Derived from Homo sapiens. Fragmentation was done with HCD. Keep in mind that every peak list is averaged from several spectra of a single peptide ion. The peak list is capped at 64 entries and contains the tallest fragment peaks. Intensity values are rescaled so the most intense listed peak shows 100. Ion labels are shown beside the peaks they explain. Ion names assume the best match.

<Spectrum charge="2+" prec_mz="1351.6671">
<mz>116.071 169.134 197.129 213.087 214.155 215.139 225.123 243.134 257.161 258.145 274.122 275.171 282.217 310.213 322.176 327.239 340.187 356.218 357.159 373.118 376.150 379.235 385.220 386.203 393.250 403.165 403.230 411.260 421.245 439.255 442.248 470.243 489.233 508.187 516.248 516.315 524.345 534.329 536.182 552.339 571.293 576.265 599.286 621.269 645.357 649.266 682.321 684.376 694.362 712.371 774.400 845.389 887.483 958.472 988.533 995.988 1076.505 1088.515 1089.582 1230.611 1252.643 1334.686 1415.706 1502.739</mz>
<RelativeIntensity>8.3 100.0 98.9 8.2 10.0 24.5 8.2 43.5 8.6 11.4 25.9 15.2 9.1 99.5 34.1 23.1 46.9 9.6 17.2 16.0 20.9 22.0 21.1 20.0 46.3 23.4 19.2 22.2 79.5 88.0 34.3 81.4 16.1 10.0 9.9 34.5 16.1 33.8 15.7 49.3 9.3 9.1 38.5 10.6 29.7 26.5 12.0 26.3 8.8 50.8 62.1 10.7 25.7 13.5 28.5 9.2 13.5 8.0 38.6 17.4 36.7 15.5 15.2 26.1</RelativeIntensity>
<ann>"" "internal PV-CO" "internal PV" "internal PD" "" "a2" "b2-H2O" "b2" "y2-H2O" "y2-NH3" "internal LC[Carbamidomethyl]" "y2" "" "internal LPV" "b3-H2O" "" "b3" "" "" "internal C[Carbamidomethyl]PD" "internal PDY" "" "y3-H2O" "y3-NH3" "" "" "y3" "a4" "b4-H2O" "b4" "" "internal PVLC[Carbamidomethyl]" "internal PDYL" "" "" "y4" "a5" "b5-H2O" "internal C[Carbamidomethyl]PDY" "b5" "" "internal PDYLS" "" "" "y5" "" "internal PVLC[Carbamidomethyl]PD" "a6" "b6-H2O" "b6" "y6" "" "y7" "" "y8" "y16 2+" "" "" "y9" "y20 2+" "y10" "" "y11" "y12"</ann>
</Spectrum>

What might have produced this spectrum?
#1 ELPVLC[Carbamidomethyl]PDYLSYYTTIEELQQK	very strong, 99%

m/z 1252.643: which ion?
That peak, m/z 1252.643, is y10: the last 10 residues (YTTIEELQQK), charge 1+.

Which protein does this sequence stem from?
Keratin, type I cytoskeletal 39 (KRT39, Q6A163), residues 135 to 156.